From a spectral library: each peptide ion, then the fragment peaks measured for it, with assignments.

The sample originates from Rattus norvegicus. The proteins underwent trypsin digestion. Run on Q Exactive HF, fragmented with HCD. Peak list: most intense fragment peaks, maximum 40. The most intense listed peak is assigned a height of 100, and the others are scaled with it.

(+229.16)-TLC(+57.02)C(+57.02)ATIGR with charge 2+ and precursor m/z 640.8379
1123.542=79; 1122.547=33; 1106.538=20 = b8; 1051.505=27;
1019.578=34; 991.564=23; 950.457=29 = y8; 942.474=24;
937.433=22; 936.445=41 = b6; 920.515=30; 903.467=18;
837.371=23 = y7; 835.400=20 = b5; 807.410=24 = a5; 756.396=19;
657.334=45; 631.846=68; 624.345=65; 618.822=30;
604.330=18 = b3; 583.341=22; 574.830=40; 519.291=21;
510.289=38; 460.756=27; 404.213=44; 376.274=19;
341.148=27; 331.218=30 = b1; 262.147=26; 230.170=100 = tag ion;
229.118=19; 216.647=25; 216.628=21; 215.114=20 = y2-NH3;
175.120=78 = y1; 158.092=24 = y1-NH3; 110.071=26; 102.055=18
Probability: 0.99

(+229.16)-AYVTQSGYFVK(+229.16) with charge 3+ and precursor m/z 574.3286
1099.565=11 = b8; 936.503=42 = b7; 929.524=7 = y6; 918.483=8 = b7-H2O;
911.418=11; 883.420=10; 879.475=9 = b6; 842.494=11 = y5;
820.406=20; 792.445=14 = b5; 785.477=13 = y4; 751.386=11;
733.373=13; 664.384=29 = b4; 646.376=16 = b4-H2O; 622.414=64 = y3;
577.319=27; 563.340=49 = b3; 531.313=50; 503.320=12;
475.345=84 = y2; 464.272=32 = b2; 460.279=18; 448.277=6;
376.276=97 = y1; 323.693=12; 301.208=7 = b1; 283.144=8;
237.124=11; 230.171=24 = tag ion; 219.149=12; 216.816=8;
216.784=15; 198.087=7; 193.097=7; 166.087=26;
136.076=100 = imm. Y; 133.043=16; 120.081=74 = imm. F; 101.072=16 = imm. Q
Probability: 0.99

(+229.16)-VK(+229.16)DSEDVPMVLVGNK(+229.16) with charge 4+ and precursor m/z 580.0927
1231.690=10 = b7; 924.432=8; 825.364=23; 820.439=6;
779.932=42 = b10^2+; 765.939=7; 759.500=11 = y5; 754.329=9;
745.868=7; 730.399=86 = b9^2+; 729.901=6; 692.399=7;
664.878=29 = b8^2+; 646.410=33 = y4; 629.381=7 = y4-NH3; 621.345=12;
618.405=10; 616.351=82 = b7^2+; 615.849=6; 572.832=7;
566.817=51 = b6^2+; 564.358=8; 558.628=53; 557.959=15;
552.622=6; 547.341=100 = y3; 529.319=10; 505.318=23;
490.320=27 = y2; 401.265=7 = b3^2+; 376.276=42 = y1; 328.169=9 = int. VPM;
230.171=22 = tag ion; 229.100=11 = int. PM; 216.838=13; 185.165=7;
175.119=12; 120.081=8; 110.072=8; 102.056=10 = imm. E
Probability: 0.99